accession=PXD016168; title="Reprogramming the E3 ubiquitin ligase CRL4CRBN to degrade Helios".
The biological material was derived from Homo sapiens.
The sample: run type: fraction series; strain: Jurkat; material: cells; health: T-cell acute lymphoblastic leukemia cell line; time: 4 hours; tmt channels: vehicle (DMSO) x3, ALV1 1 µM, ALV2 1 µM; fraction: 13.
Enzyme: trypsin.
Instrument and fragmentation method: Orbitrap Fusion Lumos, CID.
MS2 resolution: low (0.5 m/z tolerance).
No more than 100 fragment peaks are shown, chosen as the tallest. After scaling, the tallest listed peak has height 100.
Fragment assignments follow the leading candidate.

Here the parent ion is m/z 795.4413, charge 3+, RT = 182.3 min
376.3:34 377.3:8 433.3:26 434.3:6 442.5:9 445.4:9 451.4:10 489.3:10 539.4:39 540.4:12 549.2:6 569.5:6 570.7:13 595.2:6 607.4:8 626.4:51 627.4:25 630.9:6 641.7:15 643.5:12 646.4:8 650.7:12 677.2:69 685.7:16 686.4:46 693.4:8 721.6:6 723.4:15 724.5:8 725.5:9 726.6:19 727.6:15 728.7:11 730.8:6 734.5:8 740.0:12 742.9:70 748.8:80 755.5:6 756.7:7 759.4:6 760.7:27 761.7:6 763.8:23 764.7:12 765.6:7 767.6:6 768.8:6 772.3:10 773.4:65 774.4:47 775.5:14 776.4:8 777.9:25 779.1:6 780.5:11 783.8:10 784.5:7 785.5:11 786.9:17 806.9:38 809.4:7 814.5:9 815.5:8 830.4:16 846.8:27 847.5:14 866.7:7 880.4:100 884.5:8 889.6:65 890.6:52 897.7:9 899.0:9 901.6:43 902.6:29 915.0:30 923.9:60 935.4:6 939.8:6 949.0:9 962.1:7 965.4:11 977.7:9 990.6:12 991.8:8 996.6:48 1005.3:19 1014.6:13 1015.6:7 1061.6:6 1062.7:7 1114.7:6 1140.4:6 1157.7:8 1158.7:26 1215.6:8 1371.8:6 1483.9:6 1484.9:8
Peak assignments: 376.3 is y1, 377.3 is y1 iso1, 445.4 is b5²⁺, 451.4 is y5²⁺, 539.4 is y2, 540.4 is y2 iso1, 626.4 is y3, 650.7 is b9²⁺, 726.6 is b4, 742.9 is b11²⁺, 748.8 is y11²⁺, 755.5 is y4-H2O, 773.4 is y4, 806.9 is b12²⁺, 880.4 is b13²⁺, 884.5 is y5-NH3, 889.6 is b5, 901.6 is y5, 902.6 is y5 iso1, 923.9 is b14²⁺, 1005.3 is b15²⁺, 1014.6 is y6, 1015.6 is y6 iso1, 1483.9 is b11
Proposed sequence: [+229.1629]-HFIVYPPESAIQFSYK[+229.1629] (confidence 99%)
Modifications: a TMT 6/10/11-plex tag on the N-terminus and a TMT 6/10/11-plex tag on K16
Theoretical neutral mass: 2383.2982 Da
Mass error: +1.6 ppm
Intensity explained: 44%
Backbone bonds with an ion: 9 of 15
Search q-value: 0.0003
Protein: Rho GTPase-activating protein 21 (ARHGAP21, Q5T5U3)